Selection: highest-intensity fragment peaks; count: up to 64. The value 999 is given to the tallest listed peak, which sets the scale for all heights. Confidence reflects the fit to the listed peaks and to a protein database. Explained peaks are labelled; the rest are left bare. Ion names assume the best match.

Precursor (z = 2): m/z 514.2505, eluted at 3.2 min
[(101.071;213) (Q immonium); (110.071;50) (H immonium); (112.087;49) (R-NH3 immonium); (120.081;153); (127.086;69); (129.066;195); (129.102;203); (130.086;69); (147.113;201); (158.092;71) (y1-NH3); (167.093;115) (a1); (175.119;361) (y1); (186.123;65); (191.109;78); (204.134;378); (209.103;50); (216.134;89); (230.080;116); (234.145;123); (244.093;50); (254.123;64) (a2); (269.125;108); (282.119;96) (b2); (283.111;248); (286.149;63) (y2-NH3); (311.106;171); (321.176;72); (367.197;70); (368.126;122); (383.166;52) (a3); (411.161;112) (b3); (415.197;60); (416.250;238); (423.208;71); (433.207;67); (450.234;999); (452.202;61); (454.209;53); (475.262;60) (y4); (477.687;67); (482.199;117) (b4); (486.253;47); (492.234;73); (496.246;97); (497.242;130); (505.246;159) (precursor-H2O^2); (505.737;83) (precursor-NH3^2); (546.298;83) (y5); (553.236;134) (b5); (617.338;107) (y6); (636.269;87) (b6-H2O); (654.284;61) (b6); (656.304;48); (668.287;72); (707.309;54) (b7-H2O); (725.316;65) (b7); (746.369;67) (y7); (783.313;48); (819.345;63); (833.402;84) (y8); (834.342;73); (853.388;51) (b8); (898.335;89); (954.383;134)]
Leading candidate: [+57.0215]-HSEAATAQR - possible, 55%; H[+57.0215]SEAATAQR - unlikely, 35%
Too few site-determining ions to place the modification firmly.
Species: Homo sapiens | Observed mass: 1026.486 Da

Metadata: Species listed for the study: Homo sapiens and Mus musculus. The sample: material: pancreatic islets. The digesting enzyme was trypsin. Fragmentation: HCD; instrument: Q Exactive.